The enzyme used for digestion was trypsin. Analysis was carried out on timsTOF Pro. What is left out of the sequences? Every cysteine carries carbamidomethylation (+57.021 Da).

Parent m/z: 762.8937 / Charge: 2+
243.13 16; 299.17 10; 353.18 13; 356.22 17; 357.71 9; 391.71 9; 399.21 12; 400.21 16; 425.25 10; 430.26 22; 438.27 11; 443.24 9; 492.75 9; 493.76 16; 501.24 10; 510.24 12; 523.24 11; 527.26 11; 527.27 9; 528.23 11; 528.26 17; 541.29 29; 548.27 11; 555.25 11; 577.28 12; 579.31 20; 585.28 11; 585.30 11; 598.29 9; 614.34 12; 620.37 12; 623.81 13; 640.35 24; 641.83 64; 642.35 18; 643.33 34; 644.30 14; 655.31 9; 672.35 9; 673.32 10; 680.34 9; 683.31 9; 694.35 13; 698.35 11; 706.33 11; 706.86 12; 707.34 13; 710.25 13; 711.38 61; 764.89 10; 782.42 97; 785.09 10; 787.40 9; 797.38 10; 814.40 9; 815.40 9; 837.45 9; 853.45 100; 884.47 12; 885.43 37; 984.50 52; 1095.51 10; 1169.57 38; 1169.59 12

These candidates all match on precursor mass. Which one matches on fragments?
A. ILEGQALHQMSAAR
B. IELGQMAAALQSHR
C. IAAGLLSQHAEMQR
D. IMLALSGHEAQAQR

Answer: B, IELGQMAAALQSHR. Tally of matched b and y ions: 6 for A, 17 for B, 0 for C and 0 for D.

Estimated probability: 0.99
Fragment matches: 243.13 b2 | 299.17 LGQ internal | 356.22 b3 | 391.71 y7++ | 399.21 y3 | 492.75 y9++ | 510.24 y4-NH3 | 527.27 y4 | 541.29 b5 | 548.27 y10-NH3++ | 585.30 y11++ | 640.35 y5 | 641.83 y12++ | 655.31 b6-NH3 | 672.35 b6 | 694.35 y6-NH3 | 711.38 y6 | 782.42 y7 | 797.38 b8-NH3 | 814.40 b8 | 815.40 b8 isotope | 853.45 y8 | 885.43 b9 | 984.50 y9 | 1095.51 y10-NH3 | 1169.59 y11